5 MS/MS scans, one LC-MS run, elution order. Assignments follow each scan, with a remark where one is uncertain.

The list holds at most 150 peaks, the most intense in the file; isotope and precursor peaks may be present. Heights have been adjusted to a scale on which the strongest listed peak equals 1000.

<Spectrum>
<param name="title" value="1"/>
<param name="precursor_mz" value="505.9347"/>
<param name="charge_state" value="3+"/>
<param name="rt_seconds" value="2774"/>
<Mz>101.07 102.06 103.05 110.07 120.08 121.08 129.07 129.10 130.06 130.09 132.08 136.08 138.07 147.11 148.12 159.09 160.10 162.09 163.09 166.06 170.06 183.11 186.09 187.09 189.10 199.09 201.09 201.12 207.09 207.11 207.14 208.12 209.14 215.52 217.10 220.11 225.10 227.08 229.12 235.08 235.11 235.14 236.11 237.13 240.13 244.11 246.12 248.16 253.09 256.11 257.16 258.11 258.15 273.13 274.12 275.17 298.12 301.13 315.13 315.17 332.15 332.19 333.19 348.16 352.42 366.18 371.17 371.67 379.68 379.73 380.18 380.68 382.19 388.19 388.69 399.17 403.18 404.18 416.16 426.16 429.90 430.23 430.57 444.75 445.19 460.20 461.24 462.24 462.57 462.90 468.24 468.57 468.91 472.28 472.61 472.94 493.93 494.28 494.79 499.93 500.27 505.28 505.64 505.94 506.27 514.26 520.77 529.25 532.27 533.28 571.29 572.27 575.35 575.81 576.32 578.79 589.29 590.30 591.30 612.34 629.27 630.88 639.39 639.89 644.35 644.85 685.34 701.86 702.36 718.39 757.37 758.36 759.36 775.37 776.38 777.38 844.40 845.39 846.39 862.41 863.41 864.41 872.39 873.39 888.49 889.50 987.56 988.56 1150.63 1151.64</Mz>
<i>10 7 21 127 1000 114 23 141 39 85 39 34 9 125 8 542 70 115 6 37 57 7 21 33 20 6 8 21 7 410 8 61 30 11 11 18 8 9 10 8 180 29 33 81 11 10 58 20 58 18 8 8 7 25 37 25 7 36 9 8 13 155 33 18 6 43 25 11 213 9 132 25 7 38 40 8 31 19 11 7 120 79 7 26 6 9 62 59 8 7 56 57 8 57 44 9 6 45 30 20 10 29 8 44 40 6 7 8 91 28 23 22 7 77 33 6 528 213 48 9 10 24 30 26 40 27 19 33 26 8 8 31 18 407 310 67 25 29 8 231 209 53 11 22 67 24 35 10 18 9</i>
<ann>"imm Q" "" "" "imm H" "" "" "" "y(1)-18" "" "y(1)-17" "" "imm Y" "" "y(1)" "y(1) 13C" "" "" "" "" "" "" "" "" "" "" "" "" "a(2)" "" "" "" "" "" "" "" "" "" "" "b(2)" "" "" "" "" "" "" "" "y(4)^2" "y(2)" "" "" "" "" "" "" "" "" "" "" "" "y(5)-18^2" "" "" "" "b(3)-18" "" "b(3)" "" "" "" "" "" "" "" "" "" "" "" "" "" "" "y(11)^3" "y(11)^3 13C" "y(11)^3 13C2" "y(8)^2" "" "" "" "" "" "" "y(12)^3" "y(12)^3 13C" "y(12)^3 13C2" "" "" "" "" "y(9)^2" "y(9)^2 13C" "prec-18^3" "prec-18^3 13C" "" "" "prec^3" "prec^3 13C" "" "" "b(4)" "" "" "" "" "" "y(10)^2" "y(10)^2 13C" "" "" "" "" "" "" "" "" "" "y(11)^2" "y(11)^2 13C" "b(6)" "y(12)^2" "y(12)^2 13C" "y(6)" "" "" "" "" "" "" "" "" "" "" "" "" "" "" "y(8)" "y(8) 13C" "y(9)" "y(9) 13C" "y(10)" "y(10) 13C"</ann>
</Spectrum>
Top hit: IDHYVGIARDQTK
Certainty: probable

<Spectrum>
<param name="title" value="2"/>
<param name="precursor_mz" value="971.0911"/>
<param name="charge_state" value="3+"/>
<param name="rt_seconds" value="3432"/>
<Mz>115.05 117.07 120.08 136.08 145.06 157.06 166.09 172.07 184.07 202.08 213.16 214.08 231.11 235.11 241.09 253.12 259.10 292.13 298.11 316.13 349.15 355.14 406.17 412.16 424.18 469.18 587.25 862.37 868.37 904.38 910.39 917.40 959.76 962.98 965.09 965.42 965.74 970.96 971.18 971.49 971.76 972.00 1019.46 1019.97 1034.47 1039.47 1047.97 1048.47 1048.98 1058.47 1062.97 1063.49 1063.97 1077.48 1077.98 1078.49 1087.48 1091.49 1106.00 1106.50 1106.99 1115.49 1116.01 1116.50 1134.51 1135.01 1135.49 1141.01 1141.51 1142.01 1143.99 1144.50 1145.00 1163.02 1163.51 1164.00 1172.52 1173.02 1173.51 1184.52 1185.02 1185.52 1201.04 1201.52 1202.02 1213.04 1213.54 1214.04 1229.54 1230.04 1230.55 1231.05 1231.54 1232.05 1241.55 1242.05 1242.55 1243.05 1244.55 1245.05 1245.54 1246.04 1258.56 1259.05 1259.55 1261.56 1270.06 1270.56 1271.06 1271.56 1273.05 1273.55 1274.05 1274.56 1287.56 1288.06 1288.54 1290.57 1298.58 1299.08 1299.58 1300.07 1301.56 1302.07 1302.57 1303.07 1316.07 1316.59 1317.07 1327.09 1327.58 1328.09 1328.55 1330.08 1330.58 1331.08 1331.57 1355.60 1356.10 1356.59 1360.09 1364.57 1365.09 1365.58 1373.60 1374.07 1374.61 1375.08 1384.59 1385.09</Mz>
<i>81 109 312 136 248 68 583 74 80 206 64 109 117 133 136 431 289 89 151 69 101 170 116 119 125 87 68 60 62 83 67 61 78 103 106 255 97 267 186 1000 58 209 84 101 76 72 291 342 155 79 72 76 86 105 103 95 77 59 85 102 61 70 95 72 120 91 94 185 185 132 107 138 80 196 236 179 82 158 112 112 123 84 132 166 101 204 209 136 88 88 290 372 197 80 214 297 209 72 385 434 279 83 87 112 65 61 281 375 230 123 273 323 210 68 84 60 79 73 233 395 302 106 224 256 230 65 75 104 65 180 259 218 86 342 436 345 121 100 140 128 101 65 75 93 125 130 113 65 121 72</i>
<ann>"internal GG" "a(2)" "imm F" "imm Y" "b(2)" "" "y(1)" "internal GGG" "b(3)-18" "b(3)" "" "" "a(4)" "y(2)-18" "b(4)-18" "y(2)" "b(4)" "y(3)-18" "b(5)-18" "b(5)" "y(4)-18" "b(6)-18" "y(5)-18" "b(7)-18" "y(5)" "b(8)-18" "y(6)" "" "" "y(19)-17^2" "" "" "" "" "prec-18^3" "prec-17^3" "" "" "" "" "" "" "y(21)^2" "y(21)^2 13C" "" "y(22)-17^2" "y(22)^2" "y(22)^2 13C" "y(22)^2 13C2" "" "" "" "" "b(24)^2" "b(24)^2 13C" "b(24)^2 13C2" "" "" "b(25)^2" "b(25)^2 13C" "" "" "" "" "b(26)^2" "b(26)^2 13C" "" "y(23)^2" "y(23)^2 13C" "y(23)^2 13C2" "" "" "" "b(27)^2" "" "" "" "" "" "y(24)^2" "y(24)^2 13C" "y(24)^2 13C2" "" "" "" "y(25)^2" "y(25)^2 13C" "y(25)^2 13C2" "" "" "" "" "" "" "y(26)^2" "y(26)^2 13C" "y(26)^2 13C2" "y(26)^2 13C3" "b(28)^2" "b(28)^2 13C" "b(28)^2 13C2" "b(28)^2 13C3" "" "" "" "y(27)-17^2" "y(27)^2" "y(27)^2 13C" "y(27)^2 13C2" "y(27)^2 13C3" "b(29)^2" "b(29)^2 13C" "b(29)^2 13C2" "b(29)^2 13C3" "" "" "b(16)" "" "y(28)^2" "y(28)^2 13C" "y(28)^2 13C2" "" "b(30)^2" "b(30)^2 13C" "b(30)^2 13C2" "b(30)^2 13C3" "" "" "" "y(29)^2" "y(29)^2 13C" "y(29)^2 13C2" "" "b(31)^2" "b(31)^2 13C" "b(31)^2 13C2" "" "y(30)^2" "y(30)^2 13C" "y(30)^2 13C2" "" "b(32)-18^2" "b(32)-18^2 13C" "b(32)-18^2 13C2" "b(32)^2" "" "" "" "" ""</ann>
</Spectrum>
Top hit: SGGGGGGGGSWGGRSNSGPYR[Dimethyl]GGYGGGYGGGSF
Certainty: uncertain
Lower-ranked matches: SGGGGGGGGSWGGR[Dimethyl]SNSGPYRGGYGGGYGGGSF, outside chance
The doubt is over which residue is modified.

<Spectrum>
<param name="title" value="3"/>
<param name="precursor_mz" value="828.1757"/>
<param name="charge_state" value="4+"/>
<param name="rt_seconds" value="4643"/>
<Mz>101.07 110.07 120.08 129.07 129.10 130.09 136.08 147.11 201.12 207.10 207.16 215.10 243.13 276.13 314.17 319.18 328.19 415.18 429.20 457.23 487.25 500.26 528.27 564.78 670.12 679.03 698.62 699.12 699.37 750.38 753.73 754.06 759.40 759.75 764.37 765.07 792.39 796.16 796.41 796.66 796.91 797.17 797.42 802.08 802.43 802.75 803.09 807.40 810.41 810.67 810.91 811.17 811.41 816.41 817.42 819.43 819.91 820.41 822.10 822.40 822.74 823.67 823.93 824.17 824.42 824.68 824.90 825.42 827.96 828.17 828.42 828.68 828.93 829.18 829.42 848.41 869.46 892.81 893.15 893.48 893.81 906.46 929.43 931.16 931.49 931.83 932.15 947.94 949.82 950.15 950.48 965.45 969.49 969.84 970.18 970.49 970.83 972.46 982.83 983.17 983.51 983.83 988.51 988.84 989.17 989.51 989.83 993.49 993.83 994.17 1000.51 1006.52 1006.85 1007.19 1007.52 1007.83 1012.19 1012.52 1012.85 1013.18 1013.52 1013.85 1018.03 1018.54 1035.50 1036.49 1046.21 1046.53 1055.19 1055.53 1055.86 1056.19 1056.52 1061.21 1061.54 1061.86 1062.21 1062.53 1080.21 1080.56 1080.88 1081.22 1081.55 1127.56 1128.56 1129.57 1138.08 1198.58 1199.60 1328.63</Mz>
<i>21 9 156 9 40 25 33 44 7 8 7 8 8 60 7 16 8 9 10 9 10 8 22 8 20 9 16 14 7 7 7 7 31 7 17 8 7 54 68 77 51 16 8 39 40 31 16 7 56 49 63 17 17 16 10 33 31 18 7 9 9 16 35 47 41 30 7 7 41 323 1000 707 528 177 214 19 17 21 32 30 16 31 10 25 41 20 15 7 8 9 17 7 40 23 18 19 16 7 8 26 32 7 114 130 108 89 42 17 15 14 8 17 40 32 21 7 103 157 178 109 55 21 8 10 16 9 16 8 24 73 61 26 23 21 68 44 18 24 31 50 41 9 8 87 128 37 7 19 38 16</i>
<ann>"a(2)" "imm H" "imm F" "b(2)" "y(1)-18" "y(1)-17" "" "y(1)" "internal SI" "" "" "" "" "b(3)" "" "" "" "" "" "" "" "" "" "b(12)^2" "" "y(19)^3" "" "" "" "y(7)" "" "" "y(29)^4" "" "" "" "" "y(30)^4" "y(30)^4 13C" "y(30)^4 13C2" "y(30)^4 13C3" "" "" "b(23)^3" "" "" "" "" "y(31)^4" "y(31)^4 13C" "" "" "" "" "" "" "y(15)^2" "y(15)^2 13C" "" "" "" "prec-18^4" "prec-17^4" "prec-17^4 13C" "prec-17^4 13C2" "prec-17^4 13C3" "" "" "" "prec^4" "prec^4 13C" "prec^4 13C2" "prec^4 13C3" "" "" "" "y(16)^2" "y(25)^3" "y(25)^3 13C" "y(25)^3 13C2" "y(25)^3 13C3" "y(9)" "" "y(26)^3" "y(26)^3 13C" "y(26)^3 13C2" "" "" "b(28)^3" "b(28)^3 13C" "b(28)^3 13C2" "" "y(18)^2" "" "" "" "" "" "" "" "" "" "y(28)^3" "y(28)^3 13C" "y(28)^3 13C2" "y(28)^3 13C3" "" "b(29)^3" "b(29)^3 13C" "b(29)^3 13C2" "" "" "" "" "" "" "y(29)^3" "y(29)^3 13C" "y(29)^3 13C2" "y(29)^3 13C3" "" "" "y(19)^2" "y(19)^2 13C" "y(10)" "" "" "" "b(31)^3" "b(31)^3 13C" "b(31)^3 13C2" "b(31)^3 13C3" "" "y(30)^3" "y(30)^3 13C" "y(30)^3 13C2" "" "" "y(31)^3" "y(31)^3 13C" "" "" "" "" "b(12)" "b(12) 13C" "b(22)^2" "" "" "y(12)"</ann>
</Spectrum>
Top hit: AGFAGDDAPRAVFPSIVGRPRHQ[Deamidated]GVMVGMGQK
Certainty: probable

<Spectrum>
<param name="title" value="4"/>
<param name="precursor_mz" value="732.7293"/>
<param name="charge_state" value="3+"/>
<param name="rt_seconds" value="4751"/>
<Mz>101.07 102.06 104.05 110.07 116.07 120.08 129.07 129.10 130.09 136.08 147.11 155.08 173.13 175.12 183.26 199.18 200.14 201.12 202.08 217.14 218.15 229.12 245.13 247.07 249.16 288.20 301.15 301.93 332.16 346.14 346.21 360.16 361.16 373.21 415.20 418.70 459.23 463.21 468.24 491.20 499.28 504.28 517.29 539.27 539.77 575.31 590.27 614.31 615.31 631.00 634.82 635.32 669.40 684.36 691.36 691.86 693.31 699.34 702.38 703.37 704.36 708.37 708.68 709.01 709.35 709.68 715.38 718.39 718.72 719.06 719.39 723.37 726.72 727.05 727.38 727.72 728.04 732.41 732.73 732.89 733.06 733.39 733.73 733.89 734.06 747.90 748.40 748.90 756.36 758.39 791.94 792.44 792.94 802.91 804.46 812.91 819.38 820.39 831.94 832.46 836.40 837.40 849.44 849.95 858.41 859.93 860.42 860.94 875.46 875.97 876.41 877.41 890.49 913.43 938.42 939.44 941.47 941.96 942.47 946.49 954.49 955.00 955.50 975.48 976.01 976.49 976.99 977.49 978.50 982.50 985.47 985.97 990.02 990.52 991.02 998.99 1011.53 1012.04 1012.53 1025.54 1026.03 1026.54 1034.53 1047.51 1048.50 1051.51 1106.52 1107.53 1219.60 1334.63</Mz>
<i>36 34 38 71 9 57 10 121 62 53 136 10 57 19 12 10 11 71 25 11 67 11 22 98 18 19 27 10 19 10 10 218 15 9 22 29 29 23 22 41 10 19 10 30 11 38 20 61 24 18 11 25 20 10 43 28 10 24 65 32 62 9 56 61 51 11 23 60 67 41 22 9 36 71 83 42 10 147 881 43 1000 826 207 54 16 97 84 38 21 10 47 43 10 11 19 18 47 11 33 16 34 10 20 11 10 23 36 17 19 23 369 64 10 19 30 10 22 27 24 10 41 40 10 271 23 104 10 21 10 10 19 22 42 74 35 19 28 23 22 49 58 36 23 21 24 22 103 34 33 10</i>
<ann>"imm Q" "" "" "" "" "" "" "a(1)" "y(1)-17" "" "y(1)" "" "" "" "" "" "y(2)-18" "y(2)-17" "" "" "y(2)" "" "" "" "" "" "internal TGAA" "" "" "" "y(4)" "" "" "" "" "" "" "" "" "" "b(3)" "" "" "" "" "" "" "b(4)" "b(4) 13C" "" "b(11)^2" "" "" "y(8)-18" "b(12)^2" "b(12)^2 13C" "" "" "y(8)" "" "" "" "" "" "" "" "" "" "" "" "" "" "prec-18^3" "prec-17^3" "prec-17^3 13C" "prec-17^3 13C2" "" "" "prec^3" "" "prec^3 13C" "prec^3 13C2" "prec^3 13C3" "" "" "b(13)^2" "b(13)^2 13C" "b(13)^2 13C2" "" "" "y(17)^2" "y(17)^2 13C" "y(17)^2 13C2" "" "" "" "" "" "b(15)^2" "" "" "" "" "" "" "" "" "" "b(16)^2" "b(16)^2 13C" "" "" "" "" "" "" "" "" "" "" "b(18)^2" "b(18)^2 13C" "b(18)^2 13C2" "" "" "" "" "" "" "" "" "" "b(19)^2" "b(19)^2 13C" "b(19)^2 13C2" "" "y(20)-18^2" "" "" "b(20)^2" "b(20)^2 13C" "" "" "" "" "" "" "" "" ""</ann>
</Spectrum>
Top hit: [Carbamyl]-LWRDGRGAAQNIIPASTGAAK
Certainty: favoured

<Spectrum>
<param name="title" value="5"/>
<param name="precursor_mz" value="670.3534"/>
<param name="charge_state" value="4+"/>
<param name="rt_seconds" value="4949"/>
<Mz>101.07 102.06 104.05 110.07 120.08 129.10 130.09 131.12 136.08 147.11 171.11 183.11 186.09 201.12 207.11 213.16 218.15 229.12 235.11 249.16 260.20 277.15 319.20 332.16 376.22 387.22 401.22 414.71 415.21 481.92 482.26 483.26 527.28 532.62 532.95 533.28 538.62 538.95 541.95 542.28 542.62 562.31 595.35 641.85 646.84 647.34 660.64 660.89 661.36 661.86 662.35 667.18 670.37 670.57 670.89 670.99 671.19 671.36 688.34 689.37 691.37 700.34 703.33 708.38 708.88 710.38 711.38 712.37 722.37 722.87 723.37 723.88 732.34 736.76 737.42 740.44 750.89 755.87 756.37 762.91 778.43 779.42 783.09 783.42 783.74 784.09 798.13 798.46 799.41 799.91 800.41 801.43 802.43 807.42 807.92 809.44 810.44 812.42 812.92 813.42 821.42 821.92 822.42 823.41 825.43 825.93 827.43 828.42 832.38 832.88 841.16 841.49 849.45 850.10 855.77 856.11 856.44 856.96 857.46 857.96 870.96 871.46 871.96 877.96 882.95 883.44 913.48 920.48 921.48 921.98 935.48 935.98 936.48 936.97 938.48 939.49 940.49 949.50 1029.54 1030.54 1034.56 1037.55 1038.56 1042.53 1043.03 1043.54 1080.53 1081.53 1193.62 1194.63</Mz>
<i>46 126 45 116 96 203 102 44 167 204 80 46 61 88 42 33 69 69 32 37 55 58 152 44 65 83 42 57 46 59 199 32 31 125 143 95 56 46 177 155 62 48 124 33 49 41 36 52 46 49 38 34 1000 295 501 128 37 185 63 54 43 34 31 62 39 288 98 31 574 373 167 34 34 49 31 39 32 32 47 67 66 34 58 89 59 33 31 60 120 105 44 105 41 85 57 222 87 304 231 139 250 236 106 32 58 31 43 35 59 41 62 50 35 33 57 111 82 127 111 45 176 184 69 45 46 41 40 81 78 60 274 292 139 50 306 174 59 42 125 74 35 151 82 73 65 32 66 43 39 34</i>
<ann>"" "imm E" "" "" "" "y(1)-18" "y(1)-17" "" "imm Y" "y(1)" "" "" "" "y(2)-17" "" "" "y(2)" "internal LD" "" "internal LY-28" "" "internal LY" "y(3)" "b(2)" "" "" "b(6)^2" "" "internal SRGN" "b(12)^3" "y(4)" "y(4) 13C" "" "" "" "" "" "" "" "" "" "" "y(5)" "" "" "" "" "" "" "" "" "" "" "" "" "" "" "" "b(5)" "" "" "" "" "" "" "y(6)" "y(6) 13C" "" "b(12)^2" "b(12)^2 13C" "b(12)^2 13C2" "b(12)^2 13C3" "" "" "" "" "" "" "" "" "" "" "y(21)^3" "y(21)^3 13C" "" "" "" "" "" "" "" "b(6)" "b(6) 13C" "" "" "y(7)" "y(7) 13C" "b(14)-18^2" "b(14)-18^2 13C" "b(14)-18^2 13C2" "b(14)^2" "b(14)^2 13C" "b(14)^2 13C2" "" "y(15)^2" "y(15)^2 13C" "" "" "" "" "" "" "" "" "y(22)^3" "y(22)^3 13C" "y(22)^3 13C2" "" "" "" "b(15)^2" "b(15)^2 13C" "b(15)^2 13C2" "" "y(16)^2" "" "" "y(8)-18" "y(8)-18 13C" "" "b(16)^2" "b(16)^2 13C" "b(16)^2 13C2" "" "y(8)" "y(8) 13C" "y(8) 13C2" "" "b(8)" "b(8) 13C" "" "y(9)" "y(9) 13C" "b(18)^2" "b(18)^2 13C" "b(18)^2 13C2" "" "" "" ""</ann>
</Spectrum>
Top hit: IW[Dioxidation]AREILDSRGNPTVEVDLYTAK
Certainty: probable

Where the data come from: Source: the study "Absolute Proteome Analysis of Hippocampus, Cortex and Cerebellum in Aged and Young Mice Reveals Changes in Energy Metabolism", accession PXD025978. The sample is from Mus musculus. The sample: strain: C57BL/10J; extract: SDS lysate, MED FASP LysC and trypsin digest. The sample was digested using trypsin. The instrument in this experiment was Q Exactive HF; ions were fragmented by HCD.